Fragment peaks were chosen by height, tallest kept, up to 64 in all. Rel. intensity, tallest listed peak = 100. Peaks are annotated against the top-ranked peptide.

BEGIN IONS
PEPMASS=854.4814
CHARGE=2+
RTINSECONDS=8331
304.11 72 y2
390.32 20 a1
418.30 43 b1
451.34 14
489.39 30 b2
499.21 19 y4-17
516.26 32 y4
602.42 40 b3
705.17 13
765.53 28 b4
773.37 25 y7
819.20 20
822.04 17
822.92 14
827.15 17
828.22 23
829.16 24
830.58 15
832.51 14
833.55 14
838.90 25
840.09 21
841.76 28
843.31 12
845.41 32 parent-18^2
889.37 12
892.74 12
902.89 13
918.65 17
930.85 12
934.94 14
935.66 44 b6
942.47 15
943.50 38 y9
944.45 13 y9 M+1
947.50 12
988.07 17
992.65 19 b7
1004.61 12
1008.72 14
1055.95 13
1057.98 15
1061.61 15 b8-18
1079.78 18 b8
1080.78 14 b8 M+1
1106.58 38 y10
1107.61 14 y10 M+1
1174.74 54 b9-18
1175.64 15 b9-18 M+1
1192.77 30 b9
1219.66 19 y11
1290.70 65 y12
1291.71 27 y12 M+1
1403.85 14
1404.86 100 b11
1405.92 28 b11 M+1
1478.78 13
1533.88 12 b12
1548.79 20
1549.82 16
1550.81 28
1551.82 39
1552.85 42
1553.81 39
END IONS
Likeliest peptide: [TMTpro]-IALYGLGSIPDER
Conf.: 99%
Also possible: none
Chemical formula: C71[13C]7H127N17[15N]2O23
Theoretical neutral mass: 1706.9528 Da
Share of listed intensity explained: 58%
Cleavages seen: 10 of 12
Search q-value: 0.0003
Precursor neutral mass: 1706.948 Da

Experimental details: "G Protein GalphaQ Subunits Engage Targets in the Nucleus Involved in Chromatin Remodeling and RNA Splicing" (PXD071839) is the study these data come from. The sample was obtained from Homo sapiens. Sample details: strain: HEK293A; material: cells; extract: streptavidin pulldown of biotinylated proteins; multiplexed conditions: Galphaq(Q209L)-TurboID, Galphaq(wild type)-TurboID, TurboID-CaaX control. Proteins were subjected to digestion with trypsin. MS2 spectra: CID, acquired on Orbitrap Fusion. Expect fragment mass errors of up to 0.5 m/z.